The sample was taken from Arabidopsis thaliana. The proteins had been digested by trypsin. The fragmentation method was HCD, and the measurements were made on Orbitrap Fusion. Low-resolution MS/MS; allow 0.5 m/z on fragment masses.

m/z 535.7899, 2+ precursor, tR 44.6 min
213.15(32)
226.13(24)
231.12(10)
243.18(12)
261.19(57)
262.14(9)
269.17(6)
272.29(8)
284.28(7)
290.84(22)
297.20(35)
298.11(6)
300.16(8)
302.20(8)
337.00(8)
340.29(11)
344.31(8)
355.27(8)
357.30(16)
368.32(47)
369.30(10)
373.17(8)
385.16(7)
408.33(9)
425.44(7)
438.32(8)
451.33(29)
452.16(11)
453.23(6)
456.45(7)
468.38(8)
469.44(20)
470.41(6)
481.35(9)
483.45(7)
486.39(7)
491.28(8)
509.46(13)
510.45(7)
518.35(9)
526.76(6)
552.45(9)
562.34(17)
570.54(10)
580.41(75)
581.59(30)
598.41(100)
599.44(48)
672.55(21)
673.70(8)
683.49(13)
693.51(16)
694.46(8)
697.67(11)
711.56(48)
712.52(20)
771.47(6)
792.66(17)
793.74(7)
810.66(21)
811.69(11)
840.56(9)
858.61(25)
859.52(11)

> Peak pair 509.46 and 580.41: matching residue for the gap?
A difference of 70.95 is observed; it matches alanine (A), residue mass 71.04.

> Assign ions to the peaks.
y2 +IE = 261.19, y5 +ATE = 562.34, y9 = 858.61, b2 +IV = 213.15, b5 +PGA = 438.32, b6 +A = 509.46, b7 +A = 580.41, b9 +TE = 810.66, y2-H2O = 243.18, b7 iso1 = 581.59, b9 iso1 = 811.69, y9 iso1 = 859.52

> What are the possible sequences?
IVPGAAATEIE
Confidence in the match: 98%
Close rivals: none

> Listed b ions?
b2, b5, b6, b7 and b9.